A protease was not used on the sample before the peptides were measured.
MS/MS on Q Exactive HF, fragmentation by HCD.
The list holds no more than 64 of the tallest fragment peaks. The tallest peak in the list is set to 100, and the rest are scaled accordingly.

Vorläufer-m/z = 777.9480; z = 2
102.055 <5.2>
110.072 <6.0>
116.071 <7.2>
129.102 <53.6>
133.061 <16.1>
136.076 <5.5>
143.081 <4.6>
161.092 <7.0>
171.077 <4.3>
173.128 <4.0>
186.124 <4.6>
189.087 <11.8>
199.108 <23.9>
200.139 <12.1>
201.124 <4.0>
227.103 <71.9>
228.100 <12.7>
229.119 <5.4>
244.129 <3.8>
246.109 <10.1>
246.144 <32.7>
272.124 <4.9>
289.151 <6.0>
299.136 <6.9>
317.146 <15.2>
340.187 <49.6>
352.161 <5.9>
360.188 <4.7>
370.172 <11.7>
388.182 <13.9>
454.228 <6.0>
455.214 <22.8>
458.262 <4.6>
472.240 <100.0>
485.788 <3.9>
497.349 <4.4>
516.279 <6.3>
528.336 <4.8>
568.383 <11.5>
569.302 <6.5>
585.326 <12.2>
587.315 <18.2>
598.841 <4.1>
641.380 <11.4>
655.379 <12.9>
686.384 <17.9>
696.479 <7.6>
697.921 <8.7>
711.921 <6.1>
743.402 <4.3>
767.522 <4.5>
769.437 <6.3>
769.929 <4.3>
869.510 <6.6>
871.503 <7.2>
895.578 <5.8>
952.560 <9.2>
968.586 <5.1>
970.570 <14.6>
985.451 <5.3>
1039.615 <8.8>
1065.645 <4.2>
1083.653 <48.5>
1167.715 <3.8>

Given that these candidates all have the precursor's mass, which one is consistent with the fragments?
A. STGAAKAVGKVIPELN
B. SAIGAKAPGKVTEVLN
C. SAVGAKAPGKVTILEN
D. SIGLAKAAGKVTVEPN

A, peptide STGAAKAVGKVIPELN. How many b and y ions match? 22 for A, 4 for B, 5 for C and 3 for D.

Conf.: 0.99
Explained peaks: 472.24 (y4); 227.10 (internal-PE); 340.19 (internal-IPE); 1083.65 (b12); 246.14 (y2); 199.11 (internal-PE-CO); 455.21 (y4-NH3); 587.32 (b7); 686.38 (b8); 133.06 (y1); 317.15 (b4); 970.57 (b11); 388.18 (b5); 655.38 (b14^2); 228.10 (b3-H2O); 585.33 (y5); 200.14 (internal-AK); 189.09 (b2); 370.17 (b5-H2O); 246.11 (b3); 952.56 (b11-H2O); 1039.62 (y10); 871.50 (b10); 161.09 (a2); 299.14 (b4-H2O); 869.51 (y8); 569.30 (b7-H2O); 516.28 (b6); 769.44 (precursor-NH3^2); 711.92 (b15^2); 454.23 (y4-H2O); 289.15 (a4); 229.12 (y2-NH3); 102.06 (immonium E); 968.59 (y9); 360.19 (a5); 186.12 (internal-GK); 143.08 (internal-AA); 743.40 (b9); 171.08 (b2-H2O); 1065.65 (b12-H2O); 485.79 (b11^2); 1167.72 (y11)